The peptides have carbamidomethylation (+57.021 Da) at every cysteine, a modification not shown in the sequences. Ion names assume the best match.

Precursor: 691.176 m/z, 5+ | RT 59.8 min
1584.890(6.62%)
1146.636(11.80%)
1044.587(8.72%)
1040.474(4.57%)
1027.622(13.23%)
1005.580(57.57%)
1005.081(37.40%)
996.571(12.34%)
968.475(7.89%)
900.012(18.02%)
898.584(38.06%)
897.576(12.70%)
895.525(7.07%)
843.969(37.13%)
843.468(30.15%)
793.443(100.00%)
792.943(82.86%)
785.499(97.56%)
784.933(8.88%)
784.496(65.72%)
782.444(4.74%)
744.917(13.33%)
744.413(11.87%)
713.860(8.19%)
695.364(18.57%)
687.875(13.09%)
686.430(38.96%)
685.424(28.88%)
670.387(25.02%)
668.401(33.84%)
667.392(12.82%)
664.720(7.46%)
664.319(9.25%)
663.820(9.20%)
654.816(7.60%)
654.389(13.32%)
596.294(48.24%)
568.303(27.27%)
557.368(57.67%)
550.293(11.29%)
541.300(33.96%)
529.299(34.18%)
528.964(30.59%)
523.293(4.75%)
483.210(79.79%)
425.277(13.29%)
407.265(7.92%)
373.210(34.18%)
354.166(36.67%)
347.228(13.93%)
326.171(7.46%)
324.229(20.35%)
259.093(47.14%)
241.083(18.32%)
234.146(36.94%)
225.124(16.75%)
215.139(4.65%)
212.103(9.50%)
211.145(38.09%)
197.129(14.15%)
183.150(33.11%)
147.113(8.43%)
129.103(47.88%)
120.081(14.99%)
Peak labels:
  120.081 immonium F
  129.103 y1-18
  147.113 y1
  324.229 int. PLI
  373.210 y3
  425.277 int. PLIT
  523.293 y5-18
  528.964 y14(3+)
  529.299 y14(3+) isotope
  541.300 y5
  550.293 b6-18
  568.303 b6
  654.389 y6
  663.820 b13-18(2+)
  664.319 b13-17(2+)
  670.387 y18(3+)
  687.875 y12(2+)
  744.413 y13(2+)
  744.917 y13(2+) isotope
  782.444 y7
  792.943 y14(2+)
  793.443 y14(2+) isotope
  843.468 y15(2+)
  843.969 y15(2+) isotope
  895.525 y8
  900.012 y16(2+)
  968.475 b10
  996.571 y18-17(2+)
  1005.081 y18(2+)
  1005.580 y18(2+) isotope
  1146.636 y10
  1584.890 y14
Rank 1: GTKPPSVEDGFQTVPLITPLEVNHLQLPAPEK
Estimated probability: 0.90
Molecular formula: C157H251N39O48
Bonds covered: 15 of 31
Measured neutral mass: 3450.844 Da

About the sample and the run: Sample source (organism): Homo sapiens. Proteolysis was carried out with trypsin. Fragmentation mode: HCD.